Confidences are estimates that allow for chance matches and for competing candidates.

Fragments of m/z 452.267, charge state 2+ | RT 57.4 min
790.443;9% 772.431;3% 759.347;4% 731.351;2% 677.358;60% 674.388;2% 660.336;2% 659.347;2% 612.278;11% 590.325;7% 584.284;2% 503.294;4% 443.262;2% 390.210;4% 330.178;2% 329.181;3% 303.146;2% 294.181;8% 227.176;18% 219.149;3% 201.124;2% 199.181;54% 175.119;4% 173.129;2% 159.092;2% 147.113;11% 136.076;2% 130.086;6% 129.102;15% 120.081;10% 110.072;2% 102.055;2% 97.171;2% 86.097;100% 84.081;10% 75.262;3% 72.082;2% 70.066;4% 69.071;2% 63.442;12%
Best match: ILSSIQSR
Match confidence: 0.99
Modifications: none | Elemental formula: C38H70N12O13 | Calculated mass: 902.5185 Da | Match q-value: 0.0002 | Organism: Drosophila melanogaster | Stretches of unproven order: Q6-S7
Annotated peaks:
ion	m/z
imm. L/I	86.097
int(LS-CO)	173.129
y1	175.119
a2	199.181
int(LS)	201.124
b2	227.176
int(SIQ)	329.181
y6-H2O 2+	330.178
y3	390.210
prec-H2O 2+	443.262
y4	503.294
y5	590.325
y6-H2O	659.347
y6-NH3	660.336
y6	677.358
y7-H2O	772.431
y7	790.443

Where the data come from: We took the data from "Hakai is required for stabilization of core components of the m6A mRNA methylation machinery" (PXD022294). Taxonomy: Drosophila melanogaster. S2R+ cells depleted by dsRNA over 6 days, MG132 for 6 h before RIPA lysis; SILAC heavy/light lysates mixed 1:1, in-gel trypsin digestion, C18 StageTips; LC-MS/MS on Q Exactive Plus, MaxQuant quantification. The sample: strain: S2R+; material: cells; genotype: control knockdown (lacZ dsRNA). The digesting enzyme was trypsin. The instrument was Q Exactive Plus, and the fragmentation method was HCD.